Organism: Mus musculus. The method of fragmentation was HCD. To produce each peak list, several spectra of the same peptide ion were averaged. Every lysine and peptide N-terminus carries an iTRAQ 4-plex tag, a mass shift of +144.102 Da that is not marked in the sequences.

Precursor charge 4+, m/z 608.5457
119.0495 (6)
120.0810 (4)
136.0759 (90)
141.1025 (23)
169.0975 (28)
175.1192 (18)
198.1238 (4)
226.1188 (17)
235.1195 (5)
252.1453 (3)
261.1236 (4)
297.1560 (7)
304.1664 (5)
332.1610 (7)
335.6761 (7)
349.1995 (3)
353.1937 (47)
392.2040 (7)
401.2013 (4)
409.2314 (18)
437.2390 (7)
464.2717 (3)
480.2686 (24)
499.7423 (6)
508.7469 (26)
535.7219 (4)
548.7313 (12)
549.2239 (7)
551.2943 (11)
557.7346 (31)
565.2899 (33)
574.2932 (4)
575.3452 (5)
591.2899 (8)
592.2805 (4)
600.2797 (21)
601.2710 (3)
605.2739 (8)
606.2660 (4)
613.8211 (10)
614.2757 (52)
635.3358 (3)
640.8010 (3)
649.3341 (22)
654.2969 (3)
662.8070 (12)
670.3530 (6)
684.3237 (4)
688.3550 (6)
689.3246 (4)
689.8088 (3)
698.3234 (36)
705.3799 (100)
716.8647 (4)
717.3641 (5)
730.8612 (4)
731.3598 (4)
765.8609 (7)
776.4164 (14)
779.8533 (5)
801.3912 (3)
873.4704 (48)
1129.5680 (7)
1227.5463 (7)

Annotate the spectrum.
705.3799: y6, 136.0759: immonium Y, 614.2757: b8++, 873.4704: y8, 353.1937: y6++, 698.3234: b10++, 565.2899: b8-H3PO4++, 557.7346: b7++, 169.0975: int PA, 508.7469: b7-H3PO4++, 480.2686: y4, 141.1025: int PA-CO, 649.3341: b10-H3PO4++, 409.2314: y3, 175.1192: y1, 226.1188: int PQ, 776.4164: y7, 662.8070: b9++, 548.7313: b7-H2O++, 613.8211: b9-H3PO4++, 605.2739: b8-H2O++, 297.1560: int APQ, 392.2040: y3-NH3, 332.1610: int PAY, 437.2390: y8++, 1129.5680: b8-H3PO4, 1227.5463: b8, 549.2239: b7-NH3++, 670.3530: b4-H3PO4, 688.3550: y6-NH3, 235.1195: int PH, 779.8533: b11++, 401.2013: b5-H3PO4++, 261.1236: int YP, 731.3598: b11-H3PO4++ isotope, 198.1238: int PQ-CO, 730.8612: b11-H3PO4++, 464.2717: b2, 654.2969: b9-NH3++, 689.8088: b10-NH3++, 801.3912: b5-H3PO4

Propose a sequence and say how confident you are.
YRHS[Phospho]MTNLPAYPAPQAPHR
Conf.: 99%

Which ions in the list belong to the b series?
b2, b7, b8, b9, b10 and b11.

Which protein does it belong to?
Probable E3 ubiquitin-protein ligase DTX2 (Dtx2, Q8R3P2), residues 214 to 232.

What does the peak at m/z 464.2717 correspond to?
You are looking at b2 at m/z 464.2717, which corresponds to the first 2 residues (YR), charge 1+.